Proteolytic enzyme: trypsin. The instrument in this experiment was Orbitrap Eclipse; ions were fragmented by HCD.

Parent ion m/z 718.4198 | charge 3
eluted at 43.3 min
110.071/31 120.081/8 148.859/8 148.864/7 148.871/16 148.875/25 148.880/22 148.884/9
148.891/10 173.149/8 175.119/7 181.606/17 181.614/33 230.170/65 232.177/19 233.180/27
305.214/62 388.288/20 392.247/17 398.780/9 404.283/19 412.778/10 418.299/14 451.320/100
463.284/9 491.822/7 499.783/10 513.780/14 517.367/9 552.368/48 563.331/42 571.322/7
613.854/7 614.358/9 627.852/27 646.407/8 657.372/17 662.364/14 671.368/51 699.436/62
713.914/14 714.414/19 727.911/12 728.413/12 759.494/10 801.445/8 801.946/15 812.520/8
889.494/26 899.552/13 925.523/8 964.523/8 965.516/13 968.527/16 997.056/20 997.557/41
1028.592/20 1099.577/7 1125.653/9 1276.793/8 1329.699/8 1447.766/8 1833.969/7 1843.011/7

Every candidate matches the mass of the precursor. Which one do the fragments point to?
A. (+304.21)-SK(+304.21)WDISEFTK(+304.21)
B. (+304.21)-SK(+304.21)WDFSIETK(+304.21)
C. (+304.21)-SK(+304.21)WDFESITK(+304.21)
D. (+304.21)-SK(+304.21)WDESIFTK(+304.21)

Option D, (+304.21)-SK(+304.21)WDESIFTK(+304.21).

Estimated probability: 0.99
Peak identities: y(1) at 451.320; y(3) at 699.436; whole tag at 305.214; b(6) 2+ at 671.368; y(2) at 552.368; b(4) 2+ at 563.331; b(5) 2+ at 627.852; y(6) at 1028.592; b(1) at 392.247; b(8) 2+ M+1 at 801.946; b(6)-H2O 2+ at 662.364; y(5) at 899.552; b(7) 2+ M+1 at 728.413; b(7) 2+ at 727.911; b(2) 2+ at 412.778; b(4) at 1125.653; b(8) 2+ at 801.445; F immonium at 120.081; y(8) at 1329.699; y(4) at 812.520